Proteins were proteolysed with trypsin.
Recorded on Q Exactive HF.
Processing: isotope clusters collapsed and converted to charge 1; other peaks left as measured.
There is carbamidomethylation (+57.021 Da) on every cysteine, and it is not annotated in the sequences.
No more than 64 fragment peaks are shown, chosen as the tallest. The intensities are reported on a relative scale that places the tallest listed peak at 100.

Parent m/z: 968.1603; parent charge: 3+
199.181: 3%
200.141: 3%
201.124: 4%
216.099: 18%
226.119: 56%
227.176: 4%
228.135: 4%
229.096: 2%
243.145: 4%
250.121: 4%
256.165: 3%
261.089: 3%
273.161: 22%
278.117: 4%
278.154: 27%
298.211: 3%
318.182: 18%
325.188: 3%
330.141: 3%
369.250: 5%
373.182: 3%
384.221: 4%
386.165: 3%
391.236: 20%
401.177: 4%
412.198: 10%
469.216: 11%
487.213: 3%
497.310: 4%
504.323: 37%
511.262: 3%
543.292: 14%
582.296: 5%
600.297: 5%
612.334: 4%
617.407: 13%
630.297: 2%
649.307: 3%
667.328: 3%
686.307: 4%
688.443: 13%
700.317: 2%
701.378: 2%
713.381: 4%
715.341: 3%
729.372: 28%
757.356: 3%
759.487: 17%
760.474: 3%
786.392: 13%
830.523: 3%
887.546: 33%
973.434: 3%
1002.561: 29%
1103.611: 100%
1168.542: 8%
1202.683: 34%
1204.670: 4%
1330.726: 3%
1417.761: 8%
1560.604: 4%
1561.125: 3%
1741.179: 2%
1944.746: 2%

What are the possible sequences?
- VAFPQWGPTTTGGNASQVTDGAAAILLMK, probability 99%

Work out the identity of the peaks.
ion	m/z
IL-CO internal	199.181
QV-CO internal	200.141
VT internal	201.124
SQ internal	216.099
PQ internal	226.119
IL internal	227.176
QV internal	228.135
GGN internal	229.096
AAI internal	256.165
y2	278.154
AIL internal	298.211
b3	318.182
TGGN internal	330.141
AAIL internal	369.250
y3	391.236
NASQ internal	401.177
PQW internal	412.198
PQWG internal	469.216
y4	504.323
b5	543.292
y5	617.407
y6	688.443
a6	701.378
b6	729.372
y7	759.487
b7	786.392
y8	830.523
y9	887.546
y10	1002.561
y11	1103.611
y12	1202.683
y13	1330.726
y14	1417.761

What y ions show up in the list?
y2, y3, y4, y5, y6, y7, y8, y9, y10, y11, y12, y13 and y14.

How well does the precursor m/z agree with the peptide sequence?
Using the theoretical m/z of 968.1638, one obtains an error of -3.6 ppm.

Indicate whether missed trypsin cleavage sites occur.
No missed cleavages.

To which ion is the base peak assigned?
The m/z 1103.611 peak is y11, meaning the last 11 residues (TDGAAAILLMK), charge 1+.